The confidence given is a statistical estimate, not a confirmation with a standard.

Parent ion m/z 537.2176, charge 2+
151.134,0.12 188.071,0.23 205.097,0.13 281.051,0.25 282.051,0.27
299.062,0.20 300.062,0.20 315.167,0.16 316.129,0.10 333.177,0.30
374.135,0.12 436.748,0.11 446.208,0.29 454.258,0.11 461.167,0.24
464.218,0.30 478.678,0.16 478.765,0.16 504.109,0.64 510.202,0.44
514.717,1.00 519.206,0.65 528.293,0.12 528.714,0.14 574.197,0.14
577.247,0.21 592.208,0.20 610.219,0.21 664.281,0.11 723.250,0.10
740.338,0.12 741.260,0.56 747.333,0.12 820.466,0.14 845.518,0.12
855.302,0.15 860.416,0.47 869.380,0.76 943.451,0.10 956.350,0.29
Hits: {"EFDSMMNTV": 0.99}
Mods: none
Chemical formula: C44H68N10O17S2
Mass error: +0.1 ppm
Bond coverage: 4 of 8
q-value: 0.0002
Protein's organism: Homo sapiens
Residues whose order the peaks leave open: E1-M5
Labelled peaks:
151.134,0.12(n/a) 188.071,0.23(n/a) 205.097,0.13(n/a) 281.051,0.25(n/a) 282.051,0.27(n/a)
299.062,0.20(n/a) 300.062,0.20(n/a) 315.167,0.16(y3-H2O) 316.129,0.10(n/a) 333.177,0.30(y3)
374.135,0.12(b3-H2O) 436.748,0.11(n/a) 446.208,0.29(y4-H2O) 454.258,0.11(n/a) 461.167,0.24(b4-H2O)
464.218,0.30(y4) 478.678,0.16(n/a) 478.765,0.16(n/a) 504.109,0.64(n/a) 510.202,0.44(n/a)
514.717,1.00(n/a) 519.206,0.65(n/a) 528.293,0.12(n/a) 528.714,0.14(n/a) 574.197,0.14(n/a)
577.247,0.21(y5-H2O) 592.208,0.20(b5-H2O) 610.219,0.21(b5) 664.281,0.11(y6-H2O) 723.250,0.10(b6-H2O)
740.338,0.12(n/a) 741.260,0.56(b6) 747.333,0.12(n/a) 820.466,0.14(n/a) 845.518,0.12(n/a)
855.302,0.15(b7) 860.416,0.47(n/a) 869.380,0.76(n/a) 943.451,0.10(n/a) 956.350,0.29(b8)

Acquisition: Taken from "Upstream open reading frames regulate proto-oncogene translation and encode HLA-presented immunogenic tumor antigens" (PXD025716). The sample analysed here came from Homo sapiens. Experimental condition: material: CD34-enriched hematopoietic progenitor cells from mobilized blood; clinical group: benign (no hematological malignancy); extract: HLA class I peptides (W6/32 immunoaffinity); method: nano-LC-MS/MS, Orbitrap Fusion Lumos, CID, positive. The peptides went into the measurement without being digested by a protease. The data were collected using CID fragmentation.